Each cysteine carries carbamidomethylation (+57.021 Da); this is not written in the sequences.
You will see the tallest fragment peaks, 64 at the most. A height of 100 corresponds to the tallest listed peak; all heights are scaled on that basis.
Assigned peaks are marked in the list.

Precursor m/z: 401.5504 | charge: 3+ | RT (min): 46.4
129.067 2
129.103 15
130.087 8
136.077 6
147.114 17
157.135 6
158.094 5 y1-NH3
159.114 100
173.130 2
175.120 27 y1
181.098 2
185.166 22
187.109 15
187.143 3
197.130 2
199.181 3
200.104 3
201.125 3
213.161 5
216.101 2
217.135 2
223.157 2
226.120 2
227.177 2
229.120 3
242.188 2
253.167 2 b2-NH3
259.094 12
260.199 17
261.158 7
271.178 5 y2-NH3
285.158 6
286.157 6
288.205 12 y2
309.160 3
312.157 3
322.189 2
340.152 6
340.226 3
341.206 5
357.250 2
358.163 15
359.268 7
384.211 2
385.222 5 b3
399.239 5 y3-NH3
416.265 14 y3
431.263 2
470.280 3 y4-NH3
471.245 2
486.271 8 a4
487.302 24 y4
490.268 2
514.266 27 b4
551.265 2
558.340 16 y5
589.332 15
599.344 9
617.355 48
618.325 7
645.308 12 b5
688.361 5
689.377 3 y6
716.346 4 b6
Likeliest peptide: LRDEMAAQLR [confident, 99%]
PTMs: none
Error: +4.7 ppm
Bond coverage: 7 of 9
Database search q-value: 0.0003
Taxon: Bombyx mori
Precursor neutral mass: 1201.629 Da

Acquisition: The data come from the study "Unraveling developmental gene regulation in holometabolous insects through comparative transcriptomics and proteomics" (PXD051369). Taxon: Bombyx mori. Recorded for this sample: material: whole animal; time: egg, freshly laid (white); stage: egg. The proteins had been digested by trypsin. Setup: Orbitrap Exploris 480, HCD.